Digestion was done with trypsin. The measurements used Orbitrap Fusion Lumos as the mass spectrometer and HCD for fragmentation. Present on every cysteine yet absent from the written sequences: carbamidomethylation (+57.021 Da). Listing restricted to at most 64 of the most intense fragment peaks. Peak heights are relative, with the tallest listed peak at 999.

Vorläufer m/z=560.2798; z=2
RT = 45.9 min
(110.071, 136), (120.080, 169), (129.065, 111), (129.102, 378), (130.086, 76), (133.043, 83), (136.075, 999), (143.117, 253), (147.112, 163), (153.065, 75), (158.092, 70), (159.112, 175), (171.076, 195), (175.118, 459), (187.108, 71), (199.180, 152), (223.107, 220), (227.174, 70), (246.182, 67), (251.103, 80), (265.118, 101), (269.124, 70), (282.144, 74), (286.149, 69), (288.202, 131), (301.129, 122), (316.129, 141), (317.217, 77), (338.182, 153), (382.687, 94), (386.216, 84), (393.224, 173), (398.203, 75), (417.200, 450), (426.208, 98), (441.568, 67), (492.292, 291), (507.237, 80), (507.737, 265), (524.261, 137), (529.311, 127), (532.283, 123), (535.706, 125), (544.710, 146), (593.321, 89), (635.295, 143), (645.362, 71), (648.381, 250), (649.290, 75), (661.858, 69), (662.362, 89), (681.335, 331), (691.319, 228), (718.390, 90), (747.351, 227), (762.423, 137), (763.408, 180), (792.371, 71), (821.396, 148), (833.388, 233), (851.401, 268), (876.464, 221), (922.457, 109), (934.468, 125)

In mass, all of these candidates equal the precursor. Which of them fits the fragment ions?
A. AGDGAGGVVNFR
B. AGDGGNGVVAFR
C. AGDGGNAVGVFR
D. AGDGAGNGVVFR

Candidate B, AGDGGNGVVAFR. Matched b and y ions: 3 for A, 7 for B, 5 for C and 3 for D.

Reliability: confident, 99%
Peaks accounted for: 120.080 (imm F) | 129.065 (b2) | 158.092 (y1-NH3) | 175.118 (y1) | 393.224 (y3) | 492.292 (y4) | 648.381 (y6) | 762.423 (y7) | 876.464 (y9)